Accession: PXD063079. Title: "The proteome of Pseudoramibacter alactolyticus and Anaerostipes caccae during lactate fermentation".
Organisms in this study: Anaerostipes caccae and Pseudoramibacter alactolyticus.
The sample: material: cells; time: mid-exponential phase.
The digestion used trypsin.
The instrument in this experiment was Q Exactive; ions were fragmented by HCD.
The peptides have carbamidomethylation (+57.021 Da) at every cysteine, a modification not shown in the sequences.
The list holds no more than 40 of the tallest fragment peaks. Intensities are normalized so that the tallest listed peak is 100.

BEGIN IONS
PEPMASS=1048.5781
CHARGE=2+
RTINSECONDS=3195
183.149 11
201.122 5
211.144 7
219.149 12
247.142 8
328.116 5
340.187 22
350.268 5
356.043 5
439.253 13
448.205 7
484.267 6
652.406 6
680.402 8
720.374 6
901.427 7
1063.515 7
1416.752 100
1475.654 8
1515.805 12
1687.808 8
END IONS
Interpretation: AGLPIEVPATTINVVCGSGLK
Estimated confidence: weak, 60%
Not ruled out: none found
Fragment ions: 720.374 y(7) | 1416.752 y(14) | 1515.805 y(15) +V | 680.402 b(7) | 652.406 a(7) | 183.149 internal LP-28 | 211.144 internal LP | 340.187 internal PIE | 439.253 internal PIEV